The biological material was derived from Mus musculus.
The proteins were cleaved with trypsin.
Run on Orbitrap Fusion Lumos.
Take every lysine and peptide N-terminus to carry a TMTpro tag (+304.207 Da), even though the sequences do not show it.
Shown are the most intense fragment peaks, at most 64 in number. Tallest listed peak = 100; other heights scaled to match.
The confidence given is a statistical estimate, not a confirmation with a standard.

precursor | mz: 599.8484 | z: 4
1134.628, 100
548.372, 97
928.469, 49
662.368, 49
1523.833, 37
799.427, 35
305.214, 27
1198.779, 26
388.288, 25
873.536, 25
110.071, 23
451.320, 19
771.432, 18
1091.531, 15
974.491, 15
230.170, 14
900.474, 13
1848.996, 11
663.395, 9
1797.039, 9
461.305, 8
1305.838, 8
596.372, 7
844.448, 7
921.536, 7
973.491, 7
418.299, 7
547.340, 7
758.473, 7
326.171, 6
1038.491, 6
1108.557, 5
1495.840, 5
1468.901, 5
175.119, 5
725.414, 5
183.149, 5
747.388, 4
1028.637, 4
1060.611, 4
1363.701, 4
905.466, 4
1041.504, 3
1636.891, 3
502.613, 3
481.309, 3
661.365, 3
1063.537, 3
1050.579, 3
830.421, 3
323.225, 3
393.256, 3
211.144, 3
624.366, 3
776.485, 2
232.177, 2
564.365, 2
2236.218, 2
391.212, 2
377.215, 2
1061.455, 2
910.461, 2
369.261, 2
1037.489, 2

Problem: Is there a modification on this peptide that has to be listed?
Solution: No.

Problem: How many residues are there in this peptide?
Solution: 12 residues in total.

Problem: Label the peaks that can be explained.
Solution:
451.320: y1 +K
548.372: y2 +P
663.395: y3 +D
776.485: y4 +L
873.536: y5 +P
1305.838: y6 +K
1468.901: y7 +Y
418.299: b1 +L
547.340: b2 +E
662.368: b3 +D
799.427: b4 +H
928.469: b5 +E
1091.531: b6 +Y
1523.833: b7 +K
1848.996: b10 +PLD
758.473: y4-H2O
391.212: b4-H2O++
910.461: b5-H2O
771.432: a4
900.474: a5
1063.537: a6
1495.840: a7
183.149: internal-PL-CO
211.144: internal-PL
326.171: internal-PLD
596.372: internal-YK
725.414: internal-EYK
110.071: immonium H
305.214: whole tag

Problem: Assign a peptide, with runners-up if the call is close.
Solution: LEDHEYKPLDPK, 0.99

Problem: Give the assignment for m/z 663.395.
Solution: For m/z 663.395, the assignment is y3: the last 3 residues (DPK), charge 1+.

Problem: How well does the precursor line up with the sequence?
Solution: m/z (calc) = 599.8465; error = +3.2 ppm.

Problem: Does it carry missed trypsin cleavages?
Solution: No site was missed.

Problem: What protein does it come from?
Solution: Calcium homeostasis endoplasmic reticulum protein (Cherp, Q8CGZ0), residues 670 to 681.